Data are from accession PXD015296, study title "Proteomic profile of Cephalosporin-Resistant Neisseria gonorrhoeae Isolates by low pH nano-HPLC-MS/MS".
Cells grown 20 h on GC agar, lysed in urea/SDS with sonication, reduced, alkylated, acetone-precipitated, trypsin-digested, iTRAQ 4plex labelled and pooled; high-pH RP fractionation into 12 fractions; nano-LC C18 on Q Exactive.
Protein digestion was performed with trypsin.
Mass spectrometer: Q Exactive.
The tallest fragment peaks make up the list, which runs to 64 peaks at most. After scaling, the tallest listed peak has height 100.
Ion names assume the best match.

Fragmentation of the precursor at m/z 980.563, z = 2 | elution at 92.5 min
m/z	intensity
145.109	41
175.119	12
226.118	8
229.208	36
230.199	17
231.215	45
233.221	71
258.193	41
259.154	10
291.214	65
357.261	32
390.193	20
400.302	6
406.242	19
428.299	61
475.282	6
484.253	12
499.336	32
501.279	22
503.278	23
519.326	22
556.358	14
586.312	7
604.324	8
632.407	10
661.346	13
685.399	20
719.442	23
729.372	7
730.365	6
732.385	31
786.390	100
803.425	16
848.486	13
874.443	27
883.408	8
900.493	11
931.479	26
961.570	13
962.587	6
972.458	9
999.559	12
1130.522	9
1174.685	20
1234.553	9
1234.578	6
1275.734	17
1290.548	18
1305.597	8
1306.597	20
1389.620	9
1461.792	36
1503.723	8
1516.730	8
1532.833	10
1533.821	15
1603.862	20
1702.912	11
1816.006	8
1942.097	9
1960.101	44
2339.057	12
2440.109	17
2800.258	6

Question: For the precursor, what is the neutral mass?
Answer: 1959.111 Da, which is the difference m/z − 1.00728 multiplied by 2.

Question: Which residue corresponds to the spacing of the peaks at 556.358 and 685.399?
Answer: Between the peaks lies a gap of 129.041, matching glutamate (E), for which the residue mass is 129.043.

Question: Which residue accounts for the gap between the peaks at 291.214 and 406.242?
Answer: Gap of 115.028 observed, consistent with residue mass 115.027 for aspartate (D).

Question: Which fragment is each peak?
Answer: 291.214 [y1], 406.242 [y2], 519.326 [y3], 632.407 [y4], 719.442 [y5], 848.486 [y6], 961.570 [y7], 1174.685 [y10], 1275.734 [y11], 1461.792 [y13], 1532.833 [y14], 1603.862 [y15], 258.193 [b1], 357.261 [b2], 428.299 [b3], 499.336 [b4], 556.358 [b5], 685.399 [b6], 900.493 [b9], 999.559 [b10], 230.199 [a1], 400.302 [a3], 145.109 [whole tag]

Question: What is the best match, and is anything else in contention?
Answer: [iTRAQ4plex]-LVAAGETGGVLESLLDK[iTRAQ4plex] (prob. 99%)

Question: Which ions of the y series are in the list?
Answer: y1, y2, y3, y4, y5, y6, y7, y10, y11, y13, y14 and y15.

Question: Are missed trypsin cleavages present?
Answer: No, none.

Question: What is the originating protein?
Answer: PilG (pilG, Q57076), residues 140 to 156.

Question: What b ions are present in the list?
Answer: b1, b2, b3, b4, b5, b6, b9 and b10.